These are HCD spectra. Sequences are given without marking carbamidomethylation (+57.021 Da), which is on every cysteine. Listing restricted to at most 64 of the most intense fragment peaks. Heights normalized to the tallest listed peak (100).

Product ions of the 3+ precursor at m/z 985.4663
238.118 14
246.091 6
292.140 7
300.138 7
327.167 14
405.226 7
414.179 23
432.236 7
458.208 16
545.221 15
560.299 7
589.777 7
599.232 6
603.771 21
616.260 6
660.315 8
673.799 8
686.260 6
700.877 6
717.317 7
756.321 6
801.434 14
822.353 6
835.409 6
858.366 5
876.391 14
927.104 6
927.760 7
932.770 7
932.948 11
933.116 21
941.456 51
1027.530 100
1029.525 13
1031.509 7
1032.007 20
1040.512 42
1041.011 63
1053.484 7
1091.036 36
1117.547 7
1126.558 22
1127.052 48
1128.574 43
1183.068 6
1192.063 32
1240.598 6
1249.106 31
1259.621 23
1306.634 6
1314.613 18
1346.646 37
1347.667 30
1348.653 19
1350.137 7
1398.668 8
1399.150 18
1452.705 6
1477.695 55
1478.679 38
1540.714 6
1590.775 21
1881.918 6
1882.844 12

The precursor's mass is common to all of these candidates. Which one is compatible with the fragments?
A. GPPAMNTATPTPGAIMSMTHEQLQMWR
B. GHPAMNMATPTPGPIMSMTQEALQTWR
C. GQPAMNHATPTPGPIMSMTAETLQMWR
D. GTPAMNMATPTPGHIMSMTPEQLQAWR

Candidate D. Matches (b and y ions) = 0 for A, 4 for B, 0 for C and 21 for D.

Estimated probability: 0.99
Labelled peaks: 238.12 -> b3-H2O; 246.09 -> MN internal; 292.14 -> PGH internal; 300.14 -> PAM internal; 327.17 -> b4; 405.23 -> PGHI internal; 414.18 -> PAMN internal; 432.24 -> y3; 458.21 -> b5; 545.22 -> PAMNM internal; 560.30 -> y4; 616.26 -> PAMNMA internal; 673.80 -> b14-H2O++; 686.26 -> b7-NH3; 756.32 -> b8-H2O; 801.43 -> y6; 858.37 -> b9-NH3; 932.77 -> y25+++; 932.95 -> y16-NH3++; 941.46 -> y16++; 1027.53 -> y8; 1031.51 -> y18-H2O++; 1032.01 -> y18-NH3++; 1040.51 -> y18++; 1041.01 -> y18++ isotope; 1091.04 -> y19++; 1117.55 -> y20-H2O++; 1126.56 -> y20++; 1127.05 -> y20++ isotope; 1128.57 -> y9; 1183.07 -> y21-H2O++; 1192.06 -> y21++; 1240.60 -> y22-NH3++; 1249.11 -> y22++; 1259.62 -> y10; 1314.61 -> y23++; 1346.65 -> y11; 1350.14 -> y24++; 1398.67 -> y25++; 1477.70 -> b15; 1590.78 -> y13; 1881.92 -> y16